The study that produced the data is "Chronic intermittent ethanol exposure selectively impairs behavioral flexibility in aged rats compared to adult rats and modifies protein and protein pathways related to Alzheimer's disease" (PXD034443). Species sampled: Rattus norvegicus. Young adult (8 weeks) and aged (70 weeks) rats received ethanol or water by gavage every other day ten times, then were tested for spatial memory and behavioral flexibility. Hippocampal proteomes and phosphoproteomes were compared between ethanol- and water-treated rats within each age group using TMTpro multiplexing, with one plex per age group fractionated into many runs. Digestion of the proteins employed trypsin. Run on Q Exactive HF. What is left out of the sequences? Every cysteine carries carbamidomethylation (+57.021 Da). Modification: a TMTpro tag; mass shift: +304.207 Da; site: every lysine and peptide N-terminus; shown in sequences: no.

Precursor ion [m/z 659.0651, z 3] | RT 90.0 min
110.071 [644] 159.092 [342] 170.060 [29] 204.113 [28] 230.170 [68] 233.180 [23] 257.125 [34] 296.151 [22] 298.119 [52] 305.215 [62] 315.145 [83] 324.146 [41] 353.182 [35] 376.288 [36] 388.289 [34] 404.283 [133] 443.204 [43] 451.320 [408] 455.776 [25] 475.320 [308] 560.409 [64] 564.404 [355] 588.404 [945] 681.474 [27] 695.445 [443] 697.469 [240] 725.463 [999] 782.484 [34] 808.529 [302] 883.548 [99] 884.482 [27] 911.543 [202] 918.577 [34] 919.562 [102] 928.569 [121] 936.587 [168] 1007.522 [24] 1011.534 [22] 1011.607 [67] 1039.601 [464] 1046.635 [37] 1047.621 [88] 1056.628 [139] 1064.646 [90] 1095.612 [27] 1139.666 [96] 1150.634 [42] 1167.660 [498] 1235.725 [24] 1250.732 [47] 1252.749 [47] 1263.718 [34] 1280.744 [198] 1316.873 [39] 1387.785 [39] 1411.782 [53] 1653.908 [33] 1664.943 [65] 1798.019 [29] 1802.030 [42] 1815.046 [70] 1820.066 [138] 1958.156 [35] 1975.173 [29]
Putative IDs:
* VALHWQQLMLK - near certain, 99%
PTMs: only the fixed ones
Elemental formula: C80[13C]14H153N19[15N]4O20S
Theoretical neutral mass: 1974.1734 Da
Mass error: +0.0 ppm
Cleavages seen: 10 of 10
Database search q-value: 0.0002
Protein: Kalirin (Kalrn, P97924)
Residues: 957-967
Taxon: Rattus norvegicus
Observed mass: 1974.173 Da
Peak labels: b4 (725.463) | b3 (588.404) | immonium H (110.071) | b7 (1167.660) | b6 (1039.601) | y3 (695.445) | y1 (451.320) | y2 (564.404) | immonium W (159.092) | b2 (475.320) | y4 (808.529) | a4 (697.469) | b5 (911.543) | b8 (1280.744) | y5 (936.587) | b1 (404.283) | y5-NH3 (919.562) | a5 (883.548) | a7 (1139.666) | y6 (1064.646) | y6-NH3 (1047.621) | int(WQ) (315.145) | a6 (1011.607) | a3 (560.409) | intact tag (305.215) | b9 (1411.782) | a8 (1252.749) | y7 (1250.732) | int(WQQ) (443.204) | b7-NH3 (1150.634) | int(HW) (324.146) | y8 (1387.785) | a1 (376.288) | int(QQ) (257.125) | b8-NH3 (1263.718) | prec (1975.173) | int(HW-CO) (296.151)